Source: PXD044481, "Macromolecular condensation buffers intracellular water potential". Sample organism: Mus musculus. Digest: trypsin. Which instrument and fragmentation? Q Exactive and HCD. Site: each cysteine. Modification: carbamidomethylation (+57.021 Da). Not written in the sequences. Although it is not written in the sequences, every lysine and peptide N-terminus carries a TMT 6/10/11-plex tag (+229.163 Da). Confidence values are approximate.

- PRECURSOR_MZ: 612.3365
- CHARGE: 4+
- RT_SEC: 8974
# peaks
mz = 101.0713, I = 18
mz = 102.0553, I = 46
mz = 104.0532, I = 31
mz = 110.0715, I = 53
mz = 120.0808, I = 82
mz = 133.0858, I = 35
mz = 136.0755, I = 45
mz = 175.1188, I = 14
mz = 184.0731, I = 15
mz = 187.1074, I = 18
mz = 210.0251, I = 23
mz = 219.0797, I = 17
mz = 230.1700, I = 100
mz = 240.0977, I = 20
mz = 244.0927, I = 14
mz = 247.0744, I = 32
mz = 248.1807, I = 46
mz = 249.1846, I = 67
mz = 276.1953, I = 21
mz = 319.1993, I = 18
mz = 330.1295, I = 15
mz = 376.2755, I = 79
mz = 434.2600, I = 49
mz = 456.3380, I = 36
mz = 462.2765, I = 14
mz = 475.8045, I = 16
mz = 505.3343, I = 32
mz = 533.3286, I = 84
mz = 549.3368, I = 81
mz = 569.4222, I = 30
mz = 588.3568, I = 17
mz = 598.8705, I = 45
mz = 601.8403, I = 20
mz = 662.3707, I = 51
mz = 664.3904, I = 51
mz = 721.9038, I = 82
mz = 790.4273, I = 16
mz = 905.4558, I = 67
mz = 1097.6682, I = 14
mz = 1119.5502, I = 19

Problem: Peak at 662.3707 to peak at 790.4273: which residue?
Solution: Gap: 128.0566 | Match: glutamine (Q) | Residue mass: 128.0586

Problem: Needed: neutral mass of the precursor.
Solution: M = (m/z − 1.00728) × 4 = 2445.317 Da.

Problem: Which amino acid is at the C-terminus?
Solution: K, lysine.

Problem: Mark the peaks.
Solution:
376.2755,y1+
475.8045,y6++
1097.6682,y7+
549.3368,y7++
598.8705,y8++
664.3904,y9++
721.9038,y10++
434.2600,b2+
533.3286,b3+
662.3707,b4+
790.4273,b5+
905.4558,b6+
1119.5502,b8+
505.3343,a3+
219.0797,int(DM-CO)
244.0927,int(QD)
247.0744,int(DM)
330.1295,int(DVD)
101.0713,imm(Q)
102.0553,imm(E)
104.0532,imm(M)
120.0808,imm(F)
230.1700,intact tag

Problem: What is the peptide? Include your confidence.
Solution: FGVEQDVDMVFASFIRK
Assignment confidence: confident, 99%

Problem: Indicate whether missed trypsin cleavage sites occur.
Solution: Yes; the enzyme missed 1, after R16.

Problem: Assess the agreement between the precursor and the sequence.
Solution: By calculation the m/z is 612.3356, which means an error of +1.5 ppm.